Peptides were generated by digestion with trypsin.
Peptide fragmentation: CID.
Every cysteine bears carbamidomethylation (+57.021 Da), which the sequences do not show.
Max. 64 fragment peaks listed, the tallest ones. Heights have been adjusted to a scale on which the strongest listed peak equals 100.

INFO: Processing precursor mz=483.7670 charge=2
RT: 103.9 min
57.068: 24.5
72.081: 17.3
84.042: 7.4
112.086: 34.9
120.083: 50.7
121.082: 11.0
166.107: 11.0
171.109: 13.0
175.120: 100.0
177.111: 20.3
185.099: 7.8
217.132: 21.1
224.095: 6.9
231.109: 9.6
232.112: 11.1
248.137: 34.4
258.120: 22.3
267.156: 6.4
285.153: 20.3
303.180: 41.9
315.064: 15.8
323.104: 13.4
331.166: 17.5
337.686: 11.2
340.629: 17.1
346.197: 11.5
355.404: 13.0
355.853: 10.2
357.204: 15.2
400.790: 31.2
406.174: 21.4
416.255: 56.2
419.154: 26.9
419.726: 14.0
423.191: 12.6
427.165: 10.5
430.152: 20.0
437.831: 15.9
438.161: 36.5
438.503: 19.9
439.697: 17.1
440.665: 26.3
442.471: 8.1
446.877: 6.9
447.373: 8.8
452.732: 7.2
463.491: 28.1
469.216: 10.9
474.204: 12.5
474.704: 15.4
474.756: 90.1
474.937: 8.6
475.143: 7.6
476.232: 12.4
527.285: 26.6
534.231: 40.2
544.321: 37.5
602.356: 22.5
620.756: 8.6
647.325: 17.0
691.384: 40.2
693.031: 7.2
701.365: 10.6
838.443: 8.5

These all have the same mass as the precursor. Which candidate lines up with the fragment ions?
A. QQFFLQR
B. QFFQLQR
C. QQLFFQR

The answer is B, QFFQLQR. Ion matches (b and y): 5 for A, 8 for B and 4 for C.

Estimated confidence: fairly confident
Identified fragments: y1 175.12, y2 303.18, y3 416.26, y4 544.32, y5 691.38, y5^2 346.20, y6 838.44, y6^2 419.73, y4-17 527.29, y5-17^2 337.69, b2-18 258.12, b3-17 406.17, b4-17 534.23, b5-17 647.33, a2 248.14, parent-18^2 474.76, R-17 immonium 112.09, F immonium 120.08